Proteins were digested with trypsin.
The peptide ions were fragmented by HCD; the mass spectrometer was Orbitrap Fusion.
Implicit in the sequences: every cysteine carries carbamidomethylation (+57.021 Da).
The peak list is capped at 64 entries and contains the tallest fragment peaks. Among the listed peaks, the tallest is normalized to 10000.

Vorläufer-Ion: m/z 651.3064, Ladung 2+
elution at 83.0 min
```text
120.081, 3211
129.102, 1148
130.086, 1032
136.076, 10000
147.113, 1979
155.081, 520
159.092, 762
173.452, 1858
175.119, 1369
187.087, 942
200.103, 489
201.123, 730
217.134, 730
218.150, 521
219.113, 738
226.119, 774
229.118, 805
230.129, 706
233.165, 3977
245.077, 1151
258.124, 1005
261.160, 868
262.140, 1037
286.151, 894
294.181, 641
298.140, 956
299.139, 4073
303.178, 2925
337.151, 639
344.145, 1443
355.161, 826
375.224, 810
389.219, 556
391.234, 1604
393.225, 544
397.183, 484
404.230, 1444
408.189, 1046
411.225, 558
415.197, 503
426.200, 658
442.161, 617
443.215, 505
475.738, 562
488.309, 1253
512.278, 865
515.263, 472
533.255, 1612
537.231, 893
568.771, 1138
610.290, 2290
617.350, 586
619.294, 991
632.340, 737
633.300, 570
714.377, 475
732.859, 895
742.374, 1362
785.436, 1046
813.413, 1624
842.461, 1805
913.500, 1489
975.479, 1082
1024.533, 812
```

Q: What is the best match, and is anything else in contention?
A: YYDEVVEWAK
Estimated probability: 0.99

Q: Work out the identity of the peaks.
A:
| m/z | ion |
|---|---|
| 147.113 | y1 |
| 218.150 | y2 |
| 404.230 | y3 |
| 632.340 | y5 |
| 975.479 | y8 |
| 442.161 | b3 |
| 129.102 | y1-H2O |
| 130.086 | y1-NH3 |
| 201.123 | y2-NH3 |
| 515.263 | y4-H2O |
| 714.377 | y6-NH3 |
| 299.139 | a2 |
| 344.145 | int. DEV |
| 415.197 | int. VEW |
| 443.215 | int. DEVV |
| 136.076 | imm(Y) |
| 159.092 | imm(W) |

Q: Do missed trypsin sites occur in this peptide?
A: No, none.